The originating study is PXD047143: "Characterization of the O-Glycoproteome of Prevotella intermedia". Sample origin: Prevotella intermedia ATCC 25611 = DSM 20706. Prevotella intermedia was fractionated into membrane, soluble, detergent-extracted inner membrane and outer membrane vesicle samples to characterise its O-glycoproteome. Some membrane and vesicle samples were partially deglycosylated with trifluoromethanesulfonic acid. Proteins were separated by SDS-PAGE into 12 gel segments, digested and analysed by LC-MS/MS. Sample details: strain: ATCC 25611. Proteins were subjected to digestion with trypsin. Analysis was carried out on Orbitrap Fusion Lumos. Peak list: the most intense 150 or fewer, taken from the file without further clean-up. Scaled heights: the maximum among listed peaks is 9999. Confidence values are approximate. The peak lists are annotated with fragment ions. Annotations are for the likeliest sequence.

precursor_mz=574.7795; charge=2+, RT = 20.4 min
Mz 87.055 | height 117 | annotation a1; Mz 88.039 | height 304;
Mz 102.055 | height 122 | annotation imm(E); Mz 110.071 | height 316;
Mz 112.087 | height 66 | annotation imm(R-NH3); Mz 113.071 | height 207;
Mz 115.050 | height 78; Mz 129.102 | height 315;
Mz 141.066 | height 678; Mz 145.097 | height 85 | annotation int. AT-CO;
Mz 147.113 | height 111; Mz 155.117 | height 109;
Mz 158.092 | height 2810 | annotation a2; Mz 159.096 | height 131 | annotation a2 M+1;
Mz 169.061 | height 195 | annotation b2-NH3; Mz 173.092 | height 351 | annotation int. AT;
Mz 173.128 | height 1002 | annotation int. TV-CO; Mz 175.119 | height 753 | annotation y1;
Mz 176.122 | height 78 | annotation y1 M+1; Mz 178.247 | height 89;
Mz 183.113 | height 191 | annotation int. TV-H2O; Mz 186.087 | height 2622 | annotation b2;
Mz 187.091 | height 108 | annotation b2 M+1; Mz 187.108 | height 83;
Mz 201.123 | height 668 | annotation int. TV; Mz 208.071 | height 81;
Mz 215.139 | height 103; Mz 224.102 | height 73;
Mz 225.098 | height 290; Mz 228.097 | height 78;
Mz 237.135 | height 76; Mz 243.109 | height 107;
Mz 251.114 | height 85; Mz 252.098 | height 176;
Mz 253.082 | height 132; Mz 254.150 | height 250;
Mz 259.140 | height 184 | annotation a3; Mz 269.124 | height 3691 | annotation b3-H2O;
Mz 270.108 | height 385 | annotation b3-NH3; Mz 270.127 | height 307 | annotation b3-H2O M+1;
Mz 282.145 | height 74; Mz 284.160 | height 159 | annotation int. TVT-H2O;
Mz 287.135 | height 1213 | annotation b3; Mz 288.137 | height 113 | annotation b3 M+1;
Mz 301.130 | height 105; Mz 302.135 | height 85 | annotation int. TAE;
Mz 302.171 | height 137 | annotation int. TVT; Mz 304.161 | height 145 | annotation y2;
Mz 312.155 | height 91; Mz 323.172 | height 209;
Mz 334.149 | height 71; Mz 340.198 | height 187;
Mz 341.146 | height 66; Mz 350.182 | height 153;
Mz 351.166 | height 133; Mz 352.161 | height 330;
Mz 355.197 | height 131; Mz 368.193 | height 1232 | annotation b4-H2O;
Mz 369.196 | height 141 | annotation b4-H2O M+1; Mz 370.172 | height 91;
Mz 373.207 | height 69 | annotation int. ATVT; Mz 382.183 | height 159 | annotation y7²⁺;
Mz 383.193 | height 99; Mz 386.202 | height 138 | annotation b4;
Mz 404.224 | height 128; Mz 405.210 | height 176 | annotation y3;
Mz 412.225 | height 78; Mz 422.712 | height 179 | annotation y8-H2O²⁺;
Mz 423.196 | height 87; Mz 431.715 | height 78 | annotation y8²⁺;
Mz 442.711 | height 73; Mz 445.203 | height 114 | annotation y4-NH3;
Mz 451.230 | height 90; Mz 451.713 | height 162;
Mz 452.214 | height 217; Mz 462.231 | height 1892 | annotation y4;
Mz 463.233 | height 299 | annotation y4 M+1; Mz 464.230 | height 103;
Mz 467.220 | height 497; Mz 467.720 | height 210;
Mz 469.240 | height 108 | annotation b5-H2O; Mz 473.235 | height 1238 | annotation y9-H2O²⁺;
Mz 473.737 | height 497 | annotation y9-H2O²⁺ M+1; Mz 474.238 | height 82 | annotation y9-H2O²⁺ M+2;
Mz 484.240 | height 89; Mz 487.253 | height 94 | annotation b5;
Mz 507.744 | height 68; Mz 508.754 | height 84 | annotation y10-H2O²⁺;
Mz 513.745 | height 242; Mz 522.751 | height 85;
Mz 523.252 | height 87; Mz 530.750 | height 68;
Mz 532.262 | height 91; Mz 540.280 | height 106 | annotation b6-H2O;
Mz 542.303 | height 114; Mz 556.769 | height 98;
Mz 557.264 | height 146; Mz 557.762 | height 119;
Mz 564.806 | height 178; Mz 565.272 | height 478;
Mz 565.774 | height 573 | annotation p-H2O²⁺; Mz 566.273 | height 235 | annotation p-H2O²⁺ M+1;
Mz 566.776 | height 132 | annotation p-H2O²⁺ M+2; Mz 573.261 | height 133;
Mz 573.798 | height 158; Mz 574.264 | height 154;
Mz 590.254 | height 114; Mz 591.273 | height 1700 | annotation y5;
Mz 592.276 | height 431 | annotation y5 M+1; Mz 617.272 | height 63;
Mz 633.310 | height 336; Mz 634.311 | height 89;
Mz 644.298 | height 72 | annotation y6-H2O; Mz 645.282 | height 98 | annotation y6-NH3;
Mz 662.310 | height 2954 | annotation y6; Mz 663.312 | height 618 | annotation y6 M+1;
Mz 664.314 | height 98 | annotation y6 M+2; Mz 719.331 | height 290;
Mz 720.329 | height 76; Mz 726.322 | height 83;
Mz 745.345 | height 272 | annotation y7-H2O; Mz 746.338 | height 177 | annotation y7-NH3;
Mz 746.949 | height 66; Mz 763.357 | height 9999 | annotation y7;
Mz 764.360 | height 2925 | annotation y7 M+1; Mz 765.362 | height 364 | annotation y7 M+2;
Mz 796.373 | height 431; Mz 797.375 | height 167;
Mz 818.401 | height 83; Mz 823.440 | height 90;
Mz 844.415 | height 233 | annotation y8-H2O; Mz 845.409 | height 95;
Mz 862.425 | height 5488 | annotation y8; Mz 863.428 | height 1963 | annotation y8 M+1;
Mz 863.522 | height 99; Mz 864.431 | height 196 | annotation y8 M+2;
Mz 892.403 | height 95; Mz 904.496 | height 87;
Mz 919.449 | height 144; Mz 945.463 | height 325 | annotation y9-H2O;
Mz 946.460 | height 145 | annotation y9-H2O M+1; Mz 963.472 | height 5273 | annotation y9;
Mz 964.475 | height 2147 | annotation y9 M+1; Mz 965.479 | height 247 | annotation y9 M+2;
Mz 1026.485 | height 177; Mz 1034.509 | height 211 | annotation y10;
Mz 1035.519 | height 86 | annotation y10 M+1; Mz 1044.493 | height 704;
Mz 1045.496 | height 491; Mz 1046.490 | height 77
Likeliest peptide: NATVTAEGTER
Probability: 99%
Monoisotopic mass: 1147.5469 Da
Share of listed intensity explained: 82%
Observed mass: 1147.544 Da
Residues whose order the peaks leave open: none
Likely interfering peptide: DVHYTHYGR, charge 2, m/z 574.27; its peaks: 352.161 b3; 532.262 y4; 633.310 y5; 796.373 y6